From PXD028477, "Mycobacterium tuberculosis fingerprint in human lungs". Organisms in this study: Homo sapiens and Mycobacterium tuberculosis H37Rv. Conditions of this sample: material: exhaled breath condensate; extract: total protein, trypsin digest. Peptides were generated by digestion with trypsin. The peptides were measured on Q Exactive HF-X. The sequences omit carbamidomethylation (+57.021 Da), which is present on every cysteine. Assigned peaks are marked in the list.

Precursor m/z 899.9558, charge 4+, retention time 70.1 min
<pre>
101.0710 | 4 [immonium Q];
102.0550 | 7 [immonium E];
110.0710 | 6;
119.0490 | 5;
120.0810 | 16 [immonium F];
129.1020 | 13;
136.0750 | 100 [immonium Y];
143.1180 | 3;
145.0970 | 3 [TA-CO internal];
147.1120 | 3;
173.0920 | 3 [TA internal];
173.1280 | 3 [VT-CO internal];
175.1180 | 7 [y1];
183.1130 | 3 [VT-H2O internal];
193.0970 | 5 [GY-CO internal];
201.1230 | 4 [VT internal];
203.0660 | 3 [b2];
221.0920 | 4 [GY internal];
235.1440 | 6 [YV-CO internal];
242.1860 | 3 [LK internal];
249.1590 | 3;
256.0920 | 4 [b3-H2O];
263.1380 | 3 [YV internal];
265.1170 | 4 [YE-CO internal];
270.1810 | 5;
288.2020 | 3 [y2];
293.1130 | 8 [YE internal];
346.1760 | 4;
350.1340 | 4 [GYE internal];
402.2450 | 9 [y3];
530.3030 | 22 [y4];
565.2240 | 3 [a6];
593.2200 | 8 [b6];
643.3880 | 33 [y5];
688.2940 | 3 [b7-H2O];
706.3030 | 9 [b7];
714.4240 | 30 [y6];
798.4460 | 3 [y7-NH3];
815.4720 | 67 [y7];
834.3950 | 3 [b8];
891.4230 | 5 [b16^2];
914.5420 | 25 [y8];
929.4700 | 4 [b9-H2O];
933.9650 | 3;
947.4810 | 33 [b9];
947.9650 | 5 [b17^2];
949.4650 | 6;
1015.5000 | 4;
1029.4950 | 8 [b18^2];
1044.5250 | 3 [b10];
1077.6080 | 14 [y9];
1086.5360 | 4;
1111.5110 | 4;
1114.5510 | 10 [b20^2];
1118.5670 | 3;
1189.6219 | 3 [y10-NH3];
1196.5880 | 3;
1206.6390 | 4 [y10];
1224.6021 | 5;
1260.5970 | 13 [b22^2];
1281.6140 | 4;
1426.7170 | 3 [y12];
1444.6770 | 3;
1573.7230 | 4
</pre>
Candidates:
1) DSADGFLKIPSKMDFELYLGYEYVTALQNLR: high
Mods: none
Theoretical neutral mass: 3595.7909 Da
Matched intensity: 86%
Cleavages seen: 21 of 30
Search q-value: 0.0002
Organism: Bos taurus
Precursor neutral mass: 3595.794 Da
Residues the ladder does not order: D1-S2, A3-F6, S11-E16